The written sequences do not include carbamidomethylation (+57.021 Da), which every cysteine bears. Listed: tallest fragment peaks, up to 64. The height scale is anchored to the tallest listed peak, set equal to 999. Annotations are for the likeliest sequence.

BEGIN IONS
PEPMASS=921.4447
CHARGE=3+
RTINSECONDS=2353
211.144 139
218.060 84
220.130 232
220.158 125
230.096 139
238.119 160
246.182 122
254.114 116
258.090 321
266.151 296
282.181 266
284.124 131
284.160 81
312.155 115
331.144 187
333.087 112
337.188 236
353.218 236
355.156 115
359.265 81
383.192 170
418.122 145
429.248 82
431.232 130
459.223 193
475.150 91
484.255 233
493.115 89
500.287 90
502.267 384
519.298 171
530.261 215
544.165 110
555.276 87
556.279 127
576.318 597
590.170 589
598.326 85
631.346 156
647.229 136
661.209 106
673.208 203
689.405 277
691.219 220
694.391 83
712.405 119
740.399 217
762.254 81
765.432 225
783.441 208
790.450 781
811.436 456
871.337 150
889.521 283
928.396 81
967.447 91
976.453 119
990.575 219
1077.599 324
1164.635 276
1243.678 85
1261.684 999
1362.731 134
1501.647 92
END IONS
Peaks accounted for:
211.144 → int. PL
218.060 → int. CG
230.096 → int. PC-28
238.119 → b3-18
246.182 → y2
258.090 → int. PC
266.151 → int. PSV-18
282.181 → int. PLA
284.160 → int. PSV
331.144 → int. LGC
333.087 → int. CGD
337.188 → b4-18
359.265 → y3
418.122 → int. PCC
429.248 → int. FPLA
431.232 → int. PSVF
484.255 → b5-18
493.115 → int. CCGD
502.267 → b5
519.298 → y4
576.318 → y5
590.170 → int. PCCGD
631.346 → y12^2+
689.405 → y6
694.391 → b7-18
712.405 → b7
765.432 → b8-18
783.441 → b8
790.450 → y7
889.521 → y8
990.575 → y9
1077.599 → y10
1164.635 → y11
1243.678 → y12-18
1261.684 → y12
1501.647 → b14
Assignment: APSVFPLAPCCGDT(fo)PSSTVTLGCLVK
Est. probability: 25%
Not ruled out: (fo)-APSVFPLAPCCGDTPSSTVTLGCLVK, 15%; APS(fo)VFPLAPCCGDTPSSTVTLGCLVK, 5%; other, 55%
The site of the modification is ambiguous.
Measured neutral mass: 2761.312 Da

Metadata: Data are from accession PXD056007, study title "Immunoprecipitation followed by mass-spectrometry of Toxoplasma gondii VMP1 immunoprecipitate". Sampled organism(s): Toxoplasma gondii RH. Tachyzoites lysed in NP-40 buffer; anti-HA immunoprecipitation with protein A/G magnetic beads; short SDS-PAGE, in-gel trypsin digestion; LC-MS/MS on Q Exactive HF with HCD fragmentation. Proteins were cut into peptides with trypsin. Mass spectrometer: Q Exactive HF. Fragmentation method: HCD.